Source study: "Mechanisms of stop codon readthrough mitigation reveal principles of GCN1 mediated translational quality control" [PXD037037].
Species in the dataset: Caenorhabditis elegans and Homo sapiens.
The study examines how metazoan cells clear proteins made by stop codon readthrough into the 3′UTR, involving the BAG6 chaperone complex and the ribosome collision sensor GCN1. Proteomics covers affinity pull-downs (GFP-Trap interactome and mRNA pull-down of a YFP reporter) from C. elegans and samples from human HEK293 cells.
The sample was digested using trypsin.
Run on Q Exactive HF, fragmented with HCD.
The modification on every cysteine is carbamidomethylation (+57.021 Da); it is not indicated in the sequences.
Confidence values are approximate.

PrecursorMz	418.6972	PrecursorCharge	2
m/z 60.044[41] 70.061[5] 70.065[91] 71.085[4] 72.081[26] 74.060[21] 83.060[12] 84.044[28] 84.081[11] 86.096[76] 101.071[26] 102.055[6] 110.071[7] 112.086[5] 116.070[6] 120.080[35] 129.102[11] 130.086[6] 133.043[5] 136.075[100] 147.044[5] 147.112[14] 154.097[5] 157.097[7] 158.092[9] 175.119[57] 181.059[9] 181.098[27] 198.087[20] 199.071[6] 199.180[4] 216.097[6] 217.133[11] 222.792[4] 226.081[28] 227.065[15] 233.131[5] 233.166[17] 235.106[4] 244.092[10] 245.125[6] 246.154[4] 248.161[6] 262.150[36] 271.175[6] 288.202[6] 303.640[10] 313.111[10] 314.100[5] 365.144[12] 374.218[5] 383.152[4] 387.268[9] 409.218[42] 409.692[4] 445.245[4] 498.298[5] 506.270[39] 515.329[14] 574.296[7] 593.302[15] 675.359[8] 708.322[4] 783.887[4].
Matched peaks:
  175.119 y1
  262.150 y2
  409.218 y3
  506.270 y4
  593.302 y5
  708.322 y6
  244.092 b2
  158.092 y1-NH3
  245.125 y2-NH3
  226.081 b2-H2O
  227.065 b2-NH3
  313.111 b3-H2O
  314.100 b3-NH3
  101.071 a1
  216.097 a2
  409.692 precursor-H2O++
  235.106 int. FS
  60.044 Imm-S
  70.065 Imm-P
  84.044 Imm-Q-NH3
  112.086 Imm-R-NH3
  120.080 Imm-F
Proposed sequence: QDSPFSR
Probability correct: 99%
Competing matches: none found
Mods: none
Elemental formula: C35H53N11O13
Theoretical neutral mass: 835.3824 Da
Precursor mass error: -3.1 ppm
Explained intensity: 49%
Cleavages seen: 6 of 6
Source protein: A-kinase anchor protein 1, mitochondrial (AKAP1, Q92667)
Order taken from the database: none